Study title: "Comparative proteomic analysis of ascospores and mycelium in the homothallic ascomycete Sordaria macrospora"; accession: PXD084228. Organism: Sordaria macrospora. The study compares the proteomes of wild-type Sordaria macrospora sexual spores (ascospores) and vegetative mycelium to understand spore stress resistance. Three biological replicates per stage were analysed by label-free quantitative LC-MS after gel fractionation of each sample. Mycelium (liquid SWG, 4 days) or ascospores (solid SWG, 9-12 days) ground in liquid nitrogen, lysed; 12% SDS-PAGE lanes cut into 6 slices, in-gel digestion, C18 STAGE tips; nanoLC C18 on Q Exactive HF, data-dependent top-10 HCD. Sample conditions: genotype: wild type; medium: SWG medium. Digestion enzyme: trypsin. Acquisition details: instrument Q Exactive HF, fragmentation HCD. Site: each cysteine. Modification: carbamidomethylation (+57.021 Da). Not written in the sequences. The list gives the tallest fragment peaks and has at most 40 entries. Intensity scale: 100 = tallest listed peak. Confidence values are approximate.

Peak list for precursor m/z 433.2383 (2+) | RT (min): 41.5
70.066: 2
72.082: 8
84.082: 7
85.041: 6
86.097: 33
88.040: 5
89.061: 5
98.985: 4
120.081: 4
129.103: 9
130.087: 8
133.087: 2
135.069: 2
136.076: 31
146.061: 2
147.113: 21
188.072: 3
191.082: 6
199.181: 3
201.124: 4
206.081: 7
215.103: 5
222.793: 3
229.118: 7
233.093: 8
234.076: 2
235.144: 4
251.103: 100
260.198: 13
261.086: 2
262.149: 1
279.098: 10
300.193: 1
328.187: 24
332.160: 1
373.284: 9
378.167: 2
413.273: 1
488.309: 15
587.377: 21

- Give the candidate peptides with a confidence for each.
  DYVDLIK
Estimated confidence: near certain

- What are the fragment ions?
  147.113 (y1); 260.198 (y2); 373.284 (y3); 488.309 (y4); 587.377 (y5); 279.098 (b2); 378.167 (b3); 129.103 (y1-18); 130.087 (y1-17); 261.086 (b2-18); 88.040 (a1); 251.103 (a2); 201.124 (internal-DL-28); 215.103 (internal-VD); 229.118 (internal-DL); 328.187 (internal-VDL); 72.082 (imm. V); 84.082 (imm. K-17); 86.097 (imm. L/I); 136.076 (imm. Y)